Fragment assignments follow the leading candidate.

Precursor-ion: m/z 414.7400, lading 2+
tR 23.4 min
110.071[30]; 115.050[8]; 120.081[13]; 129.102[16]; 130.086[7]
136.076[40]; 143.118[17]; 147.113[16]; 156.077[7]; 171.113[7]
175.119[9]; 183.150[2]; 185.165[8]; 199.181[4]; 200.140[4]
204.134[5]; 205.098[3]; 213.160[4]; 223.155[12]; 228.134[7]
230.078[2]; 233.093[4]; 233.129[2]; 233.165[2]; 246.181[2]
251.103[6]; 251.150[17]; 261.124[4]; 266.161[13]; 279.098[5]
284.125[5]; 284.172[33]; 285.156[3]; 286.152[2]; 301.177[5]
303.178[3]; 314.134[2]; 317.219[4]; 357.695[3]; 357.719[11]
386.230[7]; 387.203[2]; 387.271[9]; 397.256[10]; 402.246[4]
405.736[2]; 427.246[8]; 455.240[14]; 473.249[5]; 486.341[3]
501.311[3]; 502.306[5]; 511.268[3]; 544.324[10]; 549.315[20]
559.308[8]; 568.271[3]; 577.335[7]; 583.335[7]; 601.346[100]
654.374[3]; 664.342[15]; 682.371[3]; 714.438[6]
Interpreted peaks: 110.07 = imm H | 115.05 = b2 | 120.08 = imm F | 129.10 = y1-H2O | 130.09 = y1-NH3 | 143.12 = int. GI-CO | 147.11 = y1 | 171.11 = int. GI | 200.14 = a3 | 205.10 = int. GF | 223.16 = int. IH-CO | 228.13 = b3 | 251.15 = int. IH | 266.16 = y2-H2O | 284.17 = y2 | 285.16 = b4 | 301.18 = y5++ | 357.72 = y6++ | 386.23 = y7++ | 397.26 = y3 | 405.74 = parent-H2O++ | 455.24 = int. GFIH | 544.32 = y4 | 601.35 = y5 | 654.37 = a7 | 682.37 = b7
Best hit: GGIGFIHK
Probability correct: 0.99
Mods: none
Elemental formula: C39H61N11O9
Error: +0.1 ppm
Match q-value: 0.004
Termini: one end was not made by the enzyme

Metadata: Proteolytic enzyme: trypsin. Instrument and fragmentation method: Orbitrap Exploris 480, HCD.